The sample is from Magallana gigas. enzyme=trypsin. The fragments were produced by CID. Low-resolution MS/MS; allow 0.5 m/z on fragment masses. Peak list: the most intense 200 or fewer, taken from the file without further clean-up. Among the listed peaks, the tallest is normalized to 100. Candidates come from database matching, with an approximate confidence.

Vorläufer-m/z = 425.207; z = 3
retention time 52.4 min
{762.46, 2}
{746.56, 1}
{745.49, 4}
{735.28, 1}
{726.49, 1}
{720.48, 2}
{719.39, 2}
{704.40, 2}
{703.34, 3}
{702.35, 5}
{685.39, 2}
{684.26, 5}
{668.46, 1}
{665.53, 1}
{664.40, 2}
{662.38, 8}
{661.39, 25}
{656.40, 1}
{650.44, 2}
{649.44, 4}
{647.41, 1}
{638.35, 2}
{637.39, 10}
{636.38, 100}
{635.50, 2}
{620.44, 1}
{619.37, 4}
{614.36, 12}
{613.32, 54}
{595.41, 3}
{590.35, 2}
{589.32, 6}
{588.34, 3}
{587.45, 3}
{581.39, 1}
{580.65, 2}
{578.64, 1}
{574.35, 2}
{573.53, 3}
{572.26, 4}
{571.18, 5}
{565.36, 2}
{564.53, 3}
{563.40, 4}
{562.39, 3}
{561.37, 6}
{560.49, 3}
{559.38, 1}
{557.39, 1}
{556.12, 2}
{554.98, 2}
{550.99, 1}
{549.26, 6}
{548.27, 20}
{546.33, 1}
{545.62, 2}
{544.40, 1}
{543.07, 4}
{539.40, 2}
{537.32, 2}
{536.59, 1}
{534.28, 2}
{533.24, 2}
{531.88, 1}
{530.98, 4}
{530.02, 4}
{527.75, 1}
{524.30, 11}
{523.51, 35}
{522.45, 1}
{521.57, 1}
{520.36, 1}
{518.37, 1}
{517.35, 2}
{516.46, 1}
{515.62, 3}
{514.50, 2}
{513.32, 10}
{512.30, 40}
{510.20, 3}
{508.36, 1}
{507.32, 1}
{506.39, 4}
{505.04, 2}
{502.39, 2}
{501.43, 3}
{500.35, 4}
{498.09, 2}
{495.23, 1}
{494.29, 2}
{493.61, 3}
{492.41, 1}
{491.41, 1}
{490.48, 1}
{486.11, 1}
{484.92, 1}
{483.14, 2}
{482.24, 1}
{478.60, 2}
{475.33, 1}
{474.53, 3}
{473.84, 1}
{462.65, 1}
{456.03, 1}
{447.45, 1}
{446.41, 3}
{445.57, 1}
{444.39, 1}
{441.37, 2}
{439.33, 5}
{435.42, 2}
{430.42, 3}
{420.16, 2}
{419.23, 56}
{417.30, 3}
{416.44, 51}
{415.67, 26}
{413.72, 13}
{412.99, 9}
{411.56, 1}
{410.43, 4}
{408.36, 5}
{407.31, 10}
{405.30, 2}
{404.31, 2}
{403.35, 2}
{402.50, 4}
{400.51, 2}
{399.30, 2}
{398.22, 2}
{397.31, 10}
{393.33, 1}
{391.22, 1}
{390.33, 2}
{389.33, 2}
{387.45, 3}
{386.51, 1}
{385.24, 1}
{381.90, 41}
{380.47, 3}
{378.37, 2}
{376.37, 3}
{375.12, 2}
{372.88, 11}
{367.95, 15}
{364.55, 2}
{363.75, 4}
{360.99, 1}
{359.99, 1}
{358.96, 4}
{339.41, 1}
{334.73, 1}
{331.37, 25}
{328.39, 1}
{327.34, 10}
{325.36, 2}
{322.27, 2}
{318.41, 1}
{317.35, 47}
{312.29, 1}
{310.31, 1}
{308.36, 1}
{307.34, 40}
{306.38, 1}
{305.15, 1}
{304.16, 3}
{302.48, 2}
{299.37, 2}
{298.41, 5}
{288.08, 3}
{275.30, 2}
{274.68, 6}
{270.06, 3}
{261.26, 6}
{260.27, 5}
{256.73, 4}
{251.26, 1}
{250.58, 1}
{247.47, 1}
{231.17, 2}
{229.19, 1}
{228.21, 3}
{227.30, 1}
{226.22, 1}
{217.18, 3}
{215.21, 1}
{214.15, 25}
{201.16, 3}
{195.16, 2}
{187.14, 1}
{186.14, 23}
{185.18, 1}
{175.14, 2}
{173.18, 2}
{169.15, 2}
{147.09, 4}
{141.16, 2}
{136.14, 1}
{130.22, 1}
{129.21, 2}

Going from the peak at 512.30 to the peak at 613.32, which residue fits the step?
The step is 101.02; threonine (T) has residue mass 101.05 and matches it.

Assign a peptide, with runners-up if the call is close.
FREDITDSYK
Chance of being right: 0.99

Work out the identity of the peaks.
397.31 -> y3 +SYK; 512.30 -> y4 +D; 613.32 -> y5 +T; 307.34 -> y5^2; 304.16 -> b2 +FR; 548.27 -> b4 +ED; 661.39 -> b5 +I; 331.37 -> b5^2; 381.90 -> b6^2 +T; 372.88 -> b6-H2O^2; 405.30 -> a3; 419.23 -> p-H2O^3; 398.22 -> y3 13C; 513.32 -> y4 13C; 549.26 -> b4 13C; 614.36 -> y5 13C; 662.38 -> b5 13C

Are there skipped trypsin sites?
It contains 1, located after R2.